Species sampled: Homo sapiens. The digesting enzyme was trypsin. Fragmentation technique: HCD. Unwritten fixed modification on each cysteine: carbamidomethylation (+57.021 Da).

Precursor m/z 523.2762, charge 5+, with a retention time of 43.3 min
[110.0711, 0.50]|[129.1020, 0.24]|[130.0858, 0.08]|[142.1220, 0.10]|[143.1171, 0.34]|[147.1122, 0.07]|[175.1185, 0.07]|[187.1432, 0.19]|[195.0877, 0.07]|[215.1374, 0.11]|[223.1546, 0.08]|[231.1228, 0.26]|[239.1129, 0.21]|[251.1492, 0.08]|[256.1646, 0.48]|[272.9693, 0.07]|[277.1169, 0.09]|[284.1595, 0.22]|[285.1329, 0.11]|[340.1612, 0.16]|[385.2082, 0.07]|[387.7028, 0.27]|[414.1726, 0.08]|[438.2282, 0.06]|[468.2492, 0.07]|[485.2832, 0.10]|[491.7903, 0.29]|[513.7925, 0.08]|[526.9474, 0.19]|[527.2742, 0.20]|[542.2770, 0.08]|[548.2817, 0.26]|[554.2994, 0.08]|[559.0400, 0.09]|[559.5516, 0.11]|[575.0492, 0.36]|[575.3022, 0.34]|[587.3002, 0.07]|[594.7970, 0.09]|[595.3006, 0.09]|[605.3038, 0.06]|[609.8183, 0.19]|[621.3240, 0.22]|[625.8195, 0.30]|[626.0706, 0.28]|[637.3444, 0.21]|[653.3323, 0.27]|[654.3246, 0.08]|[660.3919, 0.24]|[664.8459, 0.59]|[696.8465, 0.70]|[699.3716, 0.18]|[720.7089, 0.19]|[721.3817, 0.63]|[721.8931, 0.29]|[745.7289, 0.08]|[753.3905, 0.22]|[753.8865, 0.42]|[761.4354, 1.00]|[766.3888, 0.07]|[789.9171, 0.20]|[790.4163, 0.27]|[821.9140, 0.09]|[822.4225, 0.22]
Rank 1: ITTHFELKHLSSGDLLRDNM(ox)LR
Conf.: probable
Modifications: oxidation on M20
Intensity explained: 31%
Bonds covered: 9 of 21
Taxon: Homo sapiens
Annotated peaks: 696.8465 y12²⁺; 664.8459 y12-CH4SO²⁺; 110.0711 imm. H; 790.4163 y14-CH4SO²⁺ 13C; 653.3323 y11²⁺; 548.2817 y14³⁺; 753.3905 y13²⁺; 789.9171 y14-CH4SO²⁺; 720.7089 y18³⁺; 609.8183 y10²⁺; 187.1432 a2; 340.1612 TTH internal; 215.1374 b2; 485.2832 y4-CH4SO; 821.9140 y14²⁺; 554.2994 b9²⁺; 175.1185 y1; 766.3888 y19³⁺